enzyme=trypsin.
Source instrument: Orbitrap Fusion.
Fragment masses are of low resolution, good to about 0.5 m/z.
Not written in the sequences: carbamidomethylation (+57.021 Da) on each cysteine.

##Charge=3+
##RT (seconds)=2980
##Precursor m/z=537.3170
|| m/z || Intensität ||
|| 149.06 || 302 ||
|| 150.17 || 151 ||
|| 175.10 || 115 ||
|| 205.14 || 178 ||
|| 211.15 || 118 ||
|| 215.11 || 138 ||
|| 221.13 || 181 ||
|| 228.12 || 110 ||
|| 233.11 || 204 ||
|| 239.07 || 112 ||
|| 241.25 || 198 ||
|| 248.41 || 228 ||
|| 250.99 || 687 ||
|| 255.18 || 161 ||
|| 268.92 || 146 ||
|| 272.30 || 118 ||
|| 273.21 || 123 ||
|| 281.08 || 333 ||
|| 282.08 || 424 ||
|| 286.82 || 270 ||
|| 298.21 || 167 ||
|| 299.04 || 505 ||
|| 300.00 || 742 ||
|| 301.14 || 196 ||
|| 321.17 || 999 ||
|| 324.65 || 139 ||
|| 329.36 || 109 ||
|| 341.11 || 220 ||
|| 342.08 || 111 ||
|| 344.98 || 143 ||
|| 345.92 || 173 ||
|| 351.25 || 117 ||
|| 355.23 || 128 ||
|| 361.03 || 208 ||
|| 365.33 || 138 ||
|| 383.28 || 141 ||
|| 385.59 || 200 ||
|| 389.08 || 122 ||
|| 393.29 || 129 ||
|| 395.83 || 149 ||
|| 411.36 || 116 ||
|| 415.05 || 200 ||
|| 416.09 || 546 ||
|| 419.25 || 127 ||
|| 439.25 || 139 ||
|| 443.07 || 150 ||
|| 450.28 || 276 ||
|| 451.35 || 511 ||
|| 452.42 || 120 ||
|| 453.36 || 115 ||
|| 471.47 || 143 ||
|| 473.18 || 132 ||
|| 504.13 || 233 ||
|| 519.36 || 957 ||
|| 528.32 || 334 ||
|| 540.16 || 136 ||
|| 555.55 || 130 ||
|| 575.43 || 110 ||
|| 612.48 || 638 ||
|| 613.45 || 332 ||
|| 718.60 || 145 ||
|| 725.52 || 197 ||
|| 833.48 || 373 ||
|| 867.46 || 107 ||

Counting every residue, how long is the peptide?
Length: 15 residues.

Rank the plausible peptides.
- TMLPLLSELGGIIPR (confidence 0.99)

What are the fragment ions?
y1 = 175.10, a2 = 205.14, b2-H2O = 215.11, b2 = 233.11, y2-NH3 = 255.18, y2 = 272.30, y9++ = 471.47, y5 = 555.55, y6 = 612.48, b14++ = 718.60, y7 = 725.52

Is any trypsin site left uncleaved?
No missed cleavages.

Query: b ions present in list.
b2 and b14.